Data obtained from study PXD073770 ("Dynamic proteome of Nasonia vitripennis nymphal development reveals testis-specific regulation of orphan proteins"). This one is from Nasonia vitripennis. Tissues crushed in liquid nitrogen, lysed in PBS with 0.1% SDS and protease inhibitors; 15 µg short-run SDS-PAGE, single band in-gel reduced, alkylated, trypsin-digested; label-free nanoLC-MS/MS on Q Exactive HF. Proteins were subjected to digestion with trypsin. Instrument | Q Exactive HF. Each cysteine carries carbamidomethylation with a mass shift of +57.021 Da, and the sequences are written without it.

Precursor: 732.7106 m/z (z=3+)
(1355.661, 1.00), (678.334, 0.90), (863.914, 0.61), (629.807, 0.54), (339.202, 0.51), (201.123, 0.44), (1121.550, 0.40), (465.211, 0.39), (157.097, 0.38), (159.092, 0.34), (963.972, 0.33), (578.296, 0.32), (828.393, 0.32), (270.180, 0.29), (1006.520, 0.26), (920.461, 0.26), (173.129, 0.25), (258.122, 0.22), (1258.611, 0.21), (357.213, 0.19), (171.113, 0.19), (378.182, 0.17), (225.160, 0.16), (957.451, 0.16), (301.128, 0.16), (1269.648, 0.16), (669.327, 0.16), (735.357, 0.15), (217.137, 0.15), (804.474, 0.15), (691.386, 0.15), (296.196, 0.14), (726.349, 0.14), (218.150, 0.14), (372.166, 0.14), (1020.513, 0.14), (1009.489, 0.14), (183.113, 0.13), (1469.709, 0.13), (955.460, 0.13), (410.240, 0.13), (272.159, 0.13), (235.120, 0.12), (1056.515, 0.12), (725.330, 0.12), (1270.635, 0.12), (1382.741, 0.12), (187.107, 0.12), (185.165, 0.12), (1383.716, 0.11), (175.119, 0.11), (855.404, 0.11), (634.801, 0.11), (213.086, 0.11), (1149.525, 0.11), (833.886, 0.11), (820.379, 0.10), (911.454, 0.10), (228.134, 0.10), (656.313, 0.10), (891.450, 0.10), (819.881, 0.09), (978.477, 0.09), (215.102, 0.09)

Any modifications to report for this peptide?
The answer is no.

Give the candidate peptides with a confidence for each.
GVLSIAWNPHDSDLLLSCAK
Match confidence: high

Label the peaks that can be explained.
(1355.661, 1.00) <y12>, (678.334, 0.90) <y12++>, (863.914, 0.61) <y15++>, (629.807, 0.54) <y11++>, (339.202, 0.51) <b4-H2O>, (201.123, 0.44) <y2-NH3>, (1121.550, 0.40) <y10>, (465.211, 0.39) <y4>, (157.097, 0.38) <b2>, (159.092, 0.34) <imm. W>, (963.972, 0.33) <y17++>, (578.296, 0.32) <y5>, (828.393, 0.32) <y14++>, (270.180, 0.29) <b3>, (1006.520, 0.26) <y9>, (920.461, 0.26) <y16++>, (173.129, 0.25) <unknown>, (258.122, 0.22) <internal-AW>, (1258.611, 0.21) <y11>, (357.213, 0.19) <b4>, (171.113, 0.19) <unknown>, (378.182, 0.17) <y3>, (225.160, 0.16) <unknown>, (957.451, 0.16) <unknown>, (301.128, 0.16) <internal-WN>, (1269.648, 0.16) <unknown>, (669.327, 0.16) <y12-H2O++>, (735.357, 0.15) <y13++>, (217.137, 0.15) <unknown>, (804.474, 0.15) <unknown>, (691.386, 0.15) <y6>, (296.196, 0.14) <unknown>, (726.349, 0.14) <y13-H2O++>, (218.150, 0.14) <y2>, (372.166, 0.14) <internal-AWN>, (1020.513, 0.14) <y18++>, (1009.489, 0.14) <unknown>, (183.113, 0.13) <unknown>, (1469.709, 0.13) <y13>, (955.460, 0.13) <y17-NH3++>, (410.240, 0.13) <unknown>, (272.159, 0.13) <internal-SIA>, (235.120, 0.12) <internal-PH>, (1056.515, 0.12) <unknown>, (725.330, 0.12) <unknown>, (1270.635, 0.12) <unknown>, (1382.741, 0.12) <unknown>, (187.107, 0.12) <unknown>, (185.165, 0.12) <unknown>, (1383.716, 0.11) <unknown>, (175.119, 0.11) <unknown>, (855.404, 0.11) <y15-NH3++>, (634.801, 0.11) <unknown>, (213.086, 0.11) <unknown>, (1149.525, 0.11) <unknown>, (833.886, 0.11) <unknown>, (820.379, 0.10) <y14-NH3++ isotope>, (911.454, 0.10) <y16-H2O++>, (228.134, 0.10) <unknown>, (656.313, 0.10) <unknown>, (891.450, 0.10) <unknown>, (819.881, 0.09) <y14-NH3++>, (978.477, 0.09) <unknown>, (215.102, 0.09) <unknown>

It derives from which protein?
Protein transport protein Sec31A (A0A7M7PZU5), residues 263 to 282 (not unique: other genes encoding it, 4).

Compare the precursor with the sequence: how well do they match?
Referenced to the computed m/z of 732.7088, the error is +2.5 ppm.